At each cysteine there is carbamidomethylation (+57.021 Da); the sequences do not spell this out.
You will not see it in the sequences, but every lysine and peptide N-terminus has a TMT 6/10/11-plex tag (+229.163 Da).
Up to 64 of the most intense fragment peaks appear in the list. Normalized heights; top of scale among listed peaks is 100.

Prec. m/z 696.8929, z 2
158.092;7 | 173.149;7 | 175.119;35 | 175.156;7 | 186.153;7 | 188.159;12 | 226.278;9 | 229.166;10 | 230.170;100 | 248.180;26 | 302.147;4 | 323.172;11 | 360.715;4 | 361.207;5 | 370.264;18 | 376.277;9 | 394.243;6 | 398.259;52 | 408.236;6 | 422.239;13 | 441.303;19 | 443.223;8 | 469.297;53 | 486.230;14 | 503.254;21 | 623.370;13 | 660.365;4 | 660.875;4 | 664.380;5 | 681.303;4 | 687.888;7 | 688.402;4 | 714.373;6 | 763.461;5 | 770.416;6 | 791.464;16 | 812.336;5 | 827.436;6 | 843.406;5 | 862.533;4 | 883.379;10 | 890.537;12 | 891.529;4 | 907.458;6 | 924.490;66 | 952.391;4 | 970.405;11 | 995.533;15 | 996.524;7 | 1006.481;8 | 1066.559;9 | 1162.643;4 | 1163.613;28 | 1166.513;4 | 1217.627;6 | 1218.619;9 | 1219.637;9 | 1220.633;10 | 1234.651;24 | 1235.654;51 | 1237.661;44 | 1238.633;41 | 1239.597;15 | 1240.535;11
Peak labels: y1 +R = 175.119 | y5 = 503.254 | y8 +PAV = 770.416 | y9 +G = 827.436 | y10 +P = 924.490 | y11 +A = 995.533 | y12 +A = 1066.559 | b2 +PA = 398.259 | b3 +A = 469.297 | b5 +PG = 623.370 | b7 +PA = 791.464 | b8 +V = 890.537 | y1-NH3 = 158.092 | y3-NH3 = 302.147 | y5-NH3 = 486.230 | y10-NH3 = 907.458 | a2 = 370.264 | a3 = 441.303 | a7 = 763.461 | a8 = 862.533 | precursor-H2O^2+ = 687.888 | APGP internal = 323.172 | PGPAV internal = 422.239 | tag ion = 230.170
Top candidate: PAAPGPAVPSSGR
Estimated probability: 99%
Not ruled out: n/a
Formula: C58[13C]4H102N17[15N]O18 | Intensity explained: 53% | Species: Homo sapiens

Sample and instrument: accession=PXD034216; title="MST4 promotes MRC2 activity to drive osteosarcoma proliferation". Biological source: Homo sapiens. Sample conditions: strain: SaOS-2; material: osteosarcoma cells; tmt mix: MST4 overexpression and empty vector control, three replicates each. The digestion used trypsin. Fragmentation: HCD; instrument: Orbitrap Fusion.